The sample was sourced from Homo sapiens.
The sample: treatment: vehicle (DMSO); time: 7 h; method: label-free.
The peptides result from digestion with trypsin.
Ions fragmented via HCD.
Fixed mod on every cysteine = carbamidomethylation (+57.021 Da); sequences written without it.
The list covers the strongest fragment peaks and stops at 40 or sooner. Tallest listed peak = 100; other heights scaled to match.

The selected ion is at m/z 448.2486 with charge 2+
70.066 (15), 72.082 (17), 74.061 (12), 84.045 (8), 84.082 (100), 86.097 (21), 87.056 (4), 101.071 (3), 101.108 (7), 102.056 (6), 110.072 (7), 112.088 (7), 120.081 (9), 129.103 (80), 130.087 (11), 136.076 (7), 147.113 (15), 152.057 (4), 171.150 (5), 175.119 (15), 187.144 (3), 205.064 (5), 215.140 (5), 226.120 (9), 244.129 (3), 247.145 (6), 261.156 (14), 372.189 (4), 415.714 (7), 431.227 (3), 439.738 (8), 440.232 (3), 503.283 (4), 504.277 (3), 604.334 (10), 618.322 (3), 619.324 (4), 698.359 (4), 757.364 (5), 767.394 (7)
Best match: KYTLENK [0.99]
PTMs: none | Elemental formula: C40H66N10O13 | Mass error: +1.7 ppm | Share of listed intensity explained: 69% | Bond coverage: 5 of 6 | Neutral mass: 894.483 Da
Peak labels: 74.061 is Imm-T, 84.045 is Imm-E-H2O, 84.082 is Imm-K-NH3, 86.097 is Imm-L/I, 87.056 is Imm-N, 101.108 is a(1), 102.056 is Imm-E, 129.103 is y(1)-H2O, 130.087 is y(1)-NH3, 136.076 is Imm-Y, 147.113 is y(1), 244.129 is y(2)-NH3, 261.156 is y(2), 372.189 is y(3)-H2O, 439.738 is p-NH3++, 503.283 is y(4), 604.334 is y(5), 767.394 is y(6)